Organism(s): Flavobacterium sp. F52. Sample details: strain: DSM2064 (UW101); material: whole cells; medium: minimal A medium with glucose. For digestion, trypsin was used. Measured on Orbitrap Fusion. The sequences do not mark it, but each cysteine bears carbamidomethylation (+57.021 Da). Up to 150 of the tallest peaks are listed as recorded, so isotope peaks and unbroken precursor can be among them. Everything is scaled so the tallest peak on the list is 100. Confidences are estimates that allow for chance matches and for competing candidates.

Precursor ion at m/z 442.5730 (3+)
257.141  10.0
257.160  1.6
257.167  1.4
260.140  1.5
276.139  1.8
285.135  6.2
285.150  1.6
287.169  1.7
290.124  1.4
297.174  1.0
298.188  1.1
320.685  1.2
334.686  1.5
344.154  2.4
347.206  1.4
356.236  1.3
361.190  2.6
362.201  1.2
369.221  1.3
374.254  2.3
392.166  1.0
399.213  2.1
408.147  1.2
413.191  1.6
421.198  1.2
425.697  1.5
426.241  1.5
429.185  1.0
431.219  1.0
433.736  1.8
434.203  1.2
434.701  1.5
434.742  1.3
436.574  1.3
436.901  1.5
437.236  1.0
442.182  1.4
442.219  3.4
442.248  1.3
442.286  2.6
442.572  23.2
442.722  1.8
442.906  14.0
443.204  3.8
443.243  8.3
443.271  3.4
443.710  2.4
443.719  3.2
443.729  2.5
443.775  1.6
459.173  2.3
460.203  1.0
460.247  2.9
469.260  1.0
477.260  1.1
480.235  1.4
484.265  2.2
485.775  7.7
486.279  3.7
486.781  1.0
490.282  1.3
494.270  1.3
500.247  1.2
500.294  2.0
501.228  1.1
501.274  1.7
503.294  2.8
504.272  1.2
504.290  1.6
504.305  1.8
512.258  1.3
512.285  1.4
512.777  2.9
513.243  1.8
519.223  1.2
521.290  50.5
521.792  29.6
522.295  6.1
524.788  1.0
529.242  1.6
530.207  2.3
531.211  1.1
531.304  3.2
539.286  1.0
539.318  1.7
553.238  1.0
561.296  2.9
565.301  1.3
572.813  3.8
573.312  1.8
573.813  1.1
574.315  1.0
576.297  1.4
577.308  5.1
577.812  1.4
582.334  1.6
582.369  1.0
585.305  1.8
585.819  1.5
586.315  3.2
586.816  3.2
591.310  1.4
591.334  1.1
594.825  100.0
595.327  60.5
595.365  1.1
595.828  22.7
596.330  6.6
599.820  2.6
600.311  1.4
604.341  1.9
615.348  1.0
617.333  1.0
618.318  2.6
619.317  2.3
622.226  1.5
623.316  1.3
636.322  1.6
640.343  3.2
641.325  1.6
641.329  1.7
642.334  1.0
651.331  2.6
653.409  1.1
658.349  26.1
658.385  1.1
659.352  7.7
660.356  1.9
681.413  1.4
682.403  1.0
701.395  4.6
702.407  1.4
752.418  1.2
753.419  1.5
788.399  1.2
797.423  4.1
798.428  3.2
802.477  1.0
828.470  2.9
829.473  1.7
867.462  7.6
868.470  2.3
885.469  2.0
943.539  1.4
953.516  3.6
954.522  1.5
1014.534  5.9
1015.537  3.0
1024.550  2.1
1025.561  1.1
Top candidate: HFAGVRPTVADR, near certain, 99%
Modified residues: none; Calculated mass: 1324.7000 Da; Bond coverage: 9 of 11; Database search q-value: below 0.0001; Measured neutral mass: 1324.697 Da
Fragment matches: 257.141 a2, 285.135 b2, 334.686 b6(2+), 344.154 y3-NH3, 399.213 y7-NH3(2+), 413.191 b4, 433.736 b8(2+), 436.574 precursor-H2O(3+), 436.901 precursor-NH3(3+), 437.236 precursor-NH3(3+) iso1, 442.572 precursor(3+), 442.906 precursor(3+) iso1, 443.243 precursor(3+) iso2, 460.247 y4, 477.260 y9-NH3(2+), 484.265 a5, 485.775 y9(2+), 486.279 y9(2+) iso1, 486.781 y9(2+) iso2, 512.258 b5, 512.285 y10-H2O(2+), 512.777 y10-NH3(2+), 521.290 y10(2+), 521.792 y10(2+) iso1, 522.295 y10(2+) iso2, 561.296 y5, 576.297 b11(2+), 585.819 y11-H2O(2+), 586.315 y11-NH3(2+), 586.816 y11-NH3(2+) iso1, 594.825 y11(2+), 595.327 y11(2+) iso1, 595.828 y11(2+) iso2, 596.330 y11(2+) iso3, 640.343 y6-H2O, 641.325 y6-NH3, 642.334 y6-NH3 iso1, 651.331 b6-NH3, 658.349 y6, 659.352 y6 iso1, 660.356 y6 iso2, 797.423 y7-NH3, 798.428 y7-NH3 iso1, 953.516 y9-NH3, 954.522 y9-NH3 iso1, 1024.550 y10-NH3, 1025.561 y10-NH3 iso1